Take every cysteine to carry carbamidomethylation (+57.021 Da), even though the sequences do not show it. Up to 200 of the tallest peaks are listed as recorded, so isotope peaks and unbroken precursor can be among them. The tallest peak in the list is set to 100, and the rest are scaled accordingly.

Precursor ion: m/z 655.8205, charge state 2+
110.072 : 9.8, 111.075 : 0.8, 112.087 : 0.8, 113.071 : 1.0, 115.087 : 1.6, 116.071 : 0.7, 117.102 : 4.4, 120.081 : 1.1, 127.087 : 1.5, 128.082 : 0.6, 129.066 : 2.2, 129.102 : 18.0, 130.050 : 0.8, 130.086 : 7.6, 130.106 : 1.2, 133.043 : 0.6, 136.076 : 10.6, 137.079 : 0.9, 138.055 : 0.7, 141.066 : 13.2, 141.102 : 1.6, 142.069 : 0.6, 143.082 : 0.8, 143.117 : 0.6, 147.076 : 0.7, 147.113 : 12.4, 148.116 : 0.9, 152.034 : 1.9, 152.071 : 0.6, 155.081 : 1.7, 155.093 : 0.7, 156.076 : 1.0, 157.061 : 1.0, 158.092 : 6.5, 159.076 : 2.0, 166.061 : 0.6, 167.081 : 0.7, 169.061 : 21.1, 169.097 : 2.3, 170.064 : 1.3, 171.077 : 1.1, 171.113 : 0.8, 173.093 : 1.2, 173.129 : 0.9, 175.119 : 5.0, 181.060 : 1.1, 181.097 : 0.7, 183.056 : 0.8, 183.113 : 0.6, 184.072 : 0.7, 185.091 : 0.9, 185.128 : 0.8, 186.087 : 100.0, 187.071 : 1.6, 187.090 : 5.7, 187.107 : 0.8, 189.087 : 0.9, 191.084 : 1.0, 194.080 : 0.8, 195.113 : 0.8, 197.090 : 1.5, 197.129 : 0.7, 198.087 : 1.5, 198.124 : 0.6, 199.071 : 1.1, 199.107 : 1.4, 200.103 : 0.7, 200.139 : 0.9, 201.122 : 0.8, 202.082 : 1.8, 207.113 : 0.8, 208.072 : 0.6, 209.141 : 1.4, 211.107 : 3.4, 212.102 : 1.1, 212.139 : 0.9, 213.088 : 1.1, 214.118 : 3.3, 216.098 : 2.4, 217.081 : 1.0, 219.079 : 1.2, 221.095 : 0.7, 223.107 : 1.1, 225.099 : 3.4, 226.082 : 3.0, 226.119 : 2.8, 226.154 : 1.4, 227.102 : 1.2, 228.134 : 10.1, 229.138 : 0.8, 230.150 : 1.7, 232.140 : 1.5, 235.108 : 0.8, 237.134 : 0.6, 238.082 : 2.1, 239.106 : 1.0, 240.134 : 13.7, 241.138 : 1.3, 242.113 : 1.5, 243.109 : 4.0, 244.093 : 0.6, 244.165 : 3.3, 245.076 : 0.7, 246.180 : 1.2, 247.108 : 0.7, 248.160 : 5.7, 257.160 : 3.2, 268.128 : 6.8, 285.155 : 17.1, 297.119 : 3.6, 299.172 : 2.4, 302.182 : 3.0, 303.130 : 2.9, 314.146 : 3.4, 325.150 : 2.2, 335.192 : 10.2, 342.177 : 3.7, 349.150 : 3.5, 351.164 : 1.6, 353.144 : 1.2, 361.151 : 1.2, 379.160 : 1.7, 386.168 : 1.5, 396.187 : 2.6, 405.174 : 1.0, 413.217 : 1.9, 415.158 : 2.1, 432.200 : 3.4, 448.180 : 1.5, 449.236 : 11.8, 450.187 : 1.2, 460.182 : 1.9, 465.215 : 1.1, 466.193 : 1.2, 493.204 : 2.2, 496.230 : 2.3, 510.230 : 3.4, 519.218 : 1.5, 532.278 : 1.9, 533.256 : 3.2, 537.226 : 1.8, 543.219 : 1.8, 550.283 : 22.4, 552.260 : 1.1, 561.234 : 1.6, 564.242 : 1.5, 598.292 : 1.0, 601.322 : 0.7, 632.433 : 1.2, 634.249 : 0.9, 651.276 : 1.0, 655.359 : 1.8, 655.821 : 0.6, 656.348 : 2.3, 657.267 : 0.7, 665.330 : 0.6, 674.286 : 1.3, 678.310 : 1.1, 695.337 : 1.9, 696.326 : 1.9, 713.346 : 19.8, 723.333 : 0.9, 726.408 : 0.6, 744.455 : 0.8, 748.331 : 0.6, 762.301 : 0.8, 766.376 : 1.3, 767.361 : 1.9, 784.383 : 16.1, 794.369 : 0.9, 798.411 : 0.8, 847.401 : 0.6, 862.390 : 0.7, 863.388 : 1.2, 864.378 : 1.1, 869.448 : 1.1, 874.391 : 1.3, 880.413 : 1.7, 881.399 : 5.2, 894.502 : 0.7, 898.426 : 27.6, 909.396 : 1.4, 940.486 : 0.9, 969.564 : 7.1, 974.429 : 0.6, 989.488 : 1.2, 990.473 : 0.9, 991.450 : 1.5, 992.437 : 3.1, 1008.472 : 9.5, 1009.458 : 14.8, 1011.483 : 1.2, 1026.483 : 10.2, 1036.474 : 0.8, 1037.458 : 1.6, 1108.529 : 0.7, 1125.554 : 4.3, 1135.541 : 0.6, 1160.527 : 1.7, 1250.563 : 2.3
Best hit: ANVQNAYTNSTK - 0.99
Formula: C54H87N17O21 | Calculated mass: 1309.6262 Da | Bond coverage: 10 of 11 | Observed mass: 1309.626 Da
Assignments:
* 129.102 = y1-H2O
* 130.086 = y1-NH3
* 130.106 = y1-H2O M+1
* 136.076 = Y immonium
* 137.079 = Y immonium M+1
* 147.113 = y1
* 148.116 = y1 M+1
* 158.092 = a2
* 169.061 = b2-NH3
* 170.064 = b2-NH3 M+1
* 171.077 = internal ST-H2O
* 184.072 = internal NS-H2O
* 186.087 = b2
* 187.090 = b2 M+1
* 189.087 = internal ST
* 198.087 = internal TN-H2O
* 200.139 = internal VQ-CO
* 202.082 = internal NS
* 207.113 = internal AY-CO
* 214.118 = internal NV
* 216.098 = internal TN
* 228.134 = internal VQ
* 229.138 = internal VQ M+1
* 230.150 = y2-H2O
* 235.108 = internal AY
* 243.109 = internal QN
* 248.160 = y2
* 257.160 = a3
* 268.128 = b3-NH3
* 285.155 = b3
* 303.130 = internal TNS
* 314.146 = internal QNA
* 335.192 = y3
* 342.177 = internal NVQ
* 349.150 = internal NAY
* 361.151 = internal YTN-H2O
* 379.160 = internal YTN
* 396.187 = b4-NH3
* 413.217 = b4
* 449.236 = y4
* 466.193 = internal YTNS
* 510.230 = b5-NH3
* 532.278 = y5-H2O
* 533.256 = y5-NH3
* 550.283 = y5
* 598.292 = b6
* 655.821 = precursor 2+
* 695.337 = y6-H2O
* 696.326 = y6-NH3
* 713.346 = y6
* 766.376 = y7-H2O
* 767.361 = y7-NH3
* 784.383 = y7
* 880.413 = y8-H2O
* 881.399 = y8-NH3
* 898.426 = y8
* 1008.472 = y9-H2O
* 1009.458 = y9-NH3
* 1026.483 = y9
* 1108.529 = y10-NH3
* 1125.554 = y10

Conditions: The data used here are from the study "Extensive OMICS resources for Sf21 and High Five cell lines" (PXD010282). Organisms in this study: Spodoptera frugiperda and Trichoplusia ni. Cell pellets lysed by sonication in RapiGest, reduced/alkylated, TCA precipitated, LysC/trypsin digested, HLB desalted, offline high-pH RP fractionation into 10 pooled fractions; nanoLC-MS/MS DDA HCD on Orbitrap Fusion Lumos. Sample details: strain: Sf21; material: cells; extract: tryptic peptides, high pH reversed-phase prefractionated; method: MaxQuant Andromeda peak list, HCD FTMS. enzyme=trypsin. Charge deconvolution was applied to those fragments whose charge was readable.